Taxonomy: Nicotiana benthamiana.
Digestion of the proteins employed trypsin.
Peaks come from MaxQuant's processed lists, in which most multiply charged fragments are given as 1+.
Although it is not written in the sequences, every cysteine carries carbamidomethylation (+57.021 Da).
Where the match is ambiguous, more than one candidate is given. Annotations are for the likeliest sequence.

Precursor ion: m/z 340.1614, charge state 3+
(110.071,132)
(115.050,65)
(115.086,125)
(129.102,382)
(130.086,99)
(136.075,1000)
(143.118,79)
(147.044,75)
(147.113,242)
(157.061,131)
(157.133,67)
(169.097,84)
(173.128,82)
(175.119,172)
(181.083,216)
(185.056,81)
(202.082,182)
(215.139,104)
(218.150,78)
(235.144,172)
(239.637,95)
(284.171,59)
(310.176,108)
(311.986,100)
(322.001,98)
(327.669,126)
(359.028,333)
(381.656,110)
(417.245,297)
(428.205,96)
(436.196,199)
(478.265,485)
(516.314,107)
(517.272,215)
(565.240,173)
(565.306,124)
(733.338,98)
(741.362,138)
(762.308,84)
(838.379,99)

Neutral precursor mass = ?
The calculation (m/z − 1.00728) × 3 returns 1017.462 Da.

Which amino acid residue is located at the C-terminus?
Arginine, written R.

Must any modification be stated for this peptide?
No, none.

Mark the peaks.
175.119: y1+, 517.272: y5+, 327.669: y6++, 741.362: y7+, 428.205: y8++, 838.379: y8-NH3+, 110.071: immonium H, 136.075: immonium Y

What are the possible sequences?
- YNSHAEAAR - confident

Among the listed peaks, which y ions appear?
y1, y5, y6, y7 and y8.

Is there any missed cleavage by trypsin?
It has none.

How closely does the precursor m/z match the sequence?
Theoretical m/z = 340.1615, thus error = -0.4 ppm.